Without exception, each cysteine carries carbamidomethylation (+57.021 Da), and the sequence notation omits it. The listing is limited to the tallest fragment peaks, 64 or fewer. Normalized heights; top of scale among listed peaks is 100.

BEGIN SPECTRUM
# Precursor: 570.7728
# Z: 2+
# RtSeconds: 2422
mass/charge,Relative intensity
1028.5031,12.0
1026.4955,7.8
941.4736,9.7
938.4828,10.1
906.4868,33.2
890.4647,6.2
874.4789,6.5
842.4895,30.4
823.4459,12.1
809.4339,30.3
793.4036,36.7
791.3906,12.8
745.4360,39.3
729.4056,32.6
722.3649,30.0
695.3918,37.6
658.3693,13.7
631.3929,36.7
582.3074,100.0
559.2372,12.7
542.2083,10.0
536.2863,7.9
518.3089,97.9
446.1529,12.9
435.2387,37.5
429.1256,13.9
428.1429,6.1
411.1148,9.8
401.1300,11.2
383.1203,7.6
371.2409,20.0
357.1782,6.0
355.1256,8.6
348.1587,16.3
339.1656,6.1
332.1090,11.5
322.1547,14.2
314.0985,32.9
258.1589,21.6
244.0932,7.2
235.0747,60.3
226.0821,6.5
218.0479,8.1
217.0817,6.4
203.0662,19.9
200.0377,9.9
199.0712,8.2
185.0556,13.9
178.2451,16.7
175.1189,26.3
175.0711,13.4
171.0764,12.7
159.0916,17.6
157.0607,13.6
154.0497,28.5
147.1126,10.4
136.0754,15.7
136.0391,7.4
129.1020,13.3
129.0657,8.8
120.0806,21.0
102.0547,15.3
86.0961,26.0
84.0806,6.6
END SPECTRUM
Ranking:
- N[+0.9840]SENIFLM[+15.9949]R (prob. 0.95)
PTMs: deamidation on N1 and oxidation on M8
Elemental formula: C48H77N13O17S
Calculated monoisotopic mass: 1139.5281 Da
Error: +2.6 ppm
Bonds covered: 7 of 8
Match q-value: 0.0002
Fragment annotation: imm. L/I = 86.10; imm. E = 102.05; imm. F = 120.08; a2 = 175.07; y1 = 175.12; b2-H2O = 185.06; b2 = 203.07; b3-H2O = 314.10; y2 = 322.15; b3 = 332.11; ENI-H2O internal = 339.17; ENI internal = 357.18; y3-CH4SO = 371.24; b4-H2O = 428.14; b4-NH3 = 429.13; y3 = 435.24; b4 = 446.15; y4-CH4SO = 518.31; b5-NH3 = 542.21; b5 = 559.24; y4 = 582.31; y5-CH4SO = 631.39; y5 = 695.39; y6-CH4SO = 745.44; y6 = 809.43; y7-CH4SO = 874.48; y7 = 938.48

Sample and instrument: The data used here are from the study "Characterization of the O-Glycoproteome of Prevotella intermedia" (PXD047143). The sample is from Prevotella intermedia ATCC 25611 = DSM 20706. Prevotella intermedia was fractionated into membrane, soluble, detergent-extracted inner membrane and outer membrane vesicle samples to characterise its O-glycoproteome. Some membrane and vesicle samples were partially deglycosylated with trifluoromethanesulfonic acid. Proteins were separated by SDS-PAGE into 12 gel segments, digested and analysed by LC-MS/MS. Conditions of this sample: strain: ATCC 25611. Protease used: trypsin. Data were collected on Orbitrap Fusion Lumos.